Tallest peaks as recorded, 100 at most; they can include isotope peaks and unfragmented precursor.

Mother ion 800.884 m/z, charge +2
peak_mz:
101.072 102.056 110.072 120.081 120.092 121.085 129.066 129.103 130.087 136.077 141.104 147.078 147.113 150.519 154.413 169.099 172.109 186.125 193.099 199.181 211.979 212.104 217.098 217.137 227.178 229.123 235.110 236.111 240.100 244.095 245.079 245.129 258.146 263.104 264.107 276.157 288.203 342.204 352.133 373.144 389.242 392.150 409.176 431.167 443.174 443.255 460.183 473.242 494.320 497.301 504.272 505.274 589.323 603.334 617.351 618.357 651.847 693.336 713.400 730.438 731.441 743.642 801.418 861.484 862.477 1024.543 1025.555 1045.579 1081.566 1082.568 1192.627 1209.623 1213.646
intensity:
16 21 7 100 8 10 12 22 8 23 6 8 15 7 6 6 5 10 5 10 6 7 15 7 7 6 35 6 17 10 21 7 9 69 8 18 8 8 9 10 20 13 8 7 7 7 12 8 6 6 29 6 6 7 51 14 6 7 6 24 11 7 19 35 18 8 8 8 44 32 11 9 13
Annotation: 147.113 is y1 +K, 276.157 is y2 +E, 389.242 is y3 +L, 504.272 is y4 +D, 617.351 is y5 +L, 730.438 is y6 +I, 861.484 is y7 +M, 1024.543 is y8 +Y, 1081.566 is y9 +G, 1209.623 is y10 +Q, 263.104 is b2 +FD, 392.150 is b3 +E, 129.103 is y1-H2O, 130.087 is y1-NH3, 258.146 is y2-H2O, 235.110 is a2, 199.181 is IL-CO internal, 227.178 is IL internal, 245.079 is DE internal, 342.204 is ILD internal, 352.133 is GYM internal, 473.242 is MILD internal, 101.072 is imm. Q, 102.056 is imm. E, 120.081 is imm. F, 136.077 is imm. Y, 121.085 is imm. F M+1, 236.111 is a2 M+1, 264.107 is b2 M+1, 505.274 is y4 M+1, 618.357 is y5 M+1, 731.441 is y6 M+1, 1025.555 is y8 M+1, 1082.568 is y9 M+1
Possible sequences:
* FDEQGYMILDLEK: 99%
Elemental formula: C72H109N15O24S
Calculated mass: 1599.7491 Da
Intensity explained: 69%
Order taken from the database: F1-D2

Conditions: Organism(s): Saccharomyces cerevisiae. Recorded for this sample: material: mitochondria; genotype: wild type; method: Orbitrap Exploris 480, DDA positive mode. Cleavage enzyme: trypsin. Acquired with HCD fragmentation.